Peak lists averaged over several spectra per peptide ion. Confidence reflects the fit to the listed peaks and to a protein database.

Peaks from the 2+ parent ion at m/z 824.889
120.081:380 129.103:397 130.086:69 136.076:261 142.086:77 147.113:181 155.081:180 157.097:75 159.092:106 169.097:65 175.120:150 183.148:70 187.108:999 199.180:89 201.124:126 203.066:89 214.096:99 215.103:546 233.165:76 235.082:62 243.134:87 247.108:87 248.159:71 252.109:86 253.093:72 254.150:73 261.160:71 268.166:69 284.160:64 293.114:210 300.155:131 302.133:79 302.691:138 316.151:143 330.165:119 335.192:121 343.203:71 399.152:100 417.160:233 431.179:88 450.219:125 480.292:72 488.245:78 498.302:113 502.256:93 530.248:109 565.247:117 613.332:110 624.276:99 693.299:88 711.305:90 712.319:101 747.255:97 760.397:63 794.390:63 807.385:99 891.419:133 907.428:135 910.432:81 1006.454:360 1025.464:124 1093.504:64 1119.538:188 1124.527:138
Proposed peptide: DVSDLIDYDDHTLK 0.99
PTMs: none
Elemental formula: C71H109N17O28
Monoisotopic mass: 1647.7628 Da
Protein's organism: Escherichia coli
Order taken from the database: D1-V2, Y8-D9, H11-L13
Peak annotations:
187.108	a2
215.103	b2
129.103	y1-H2O
1006.454	y8
136.076	imm. Y
417.160	b4
1119.538	y9
147.113	y1
316.151	int SDL
891.419	y7
498.302	y4
613.332	y5
530.248	b5
399.152	b4-H2O
502.256	a5
203.066	int SD
302.133	b3
480.292	y4-H2O
253.093	int DH
130.086	y1-NH3

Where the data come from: Sample organism: Escherichia coli. Precursors were fragmented using HCD.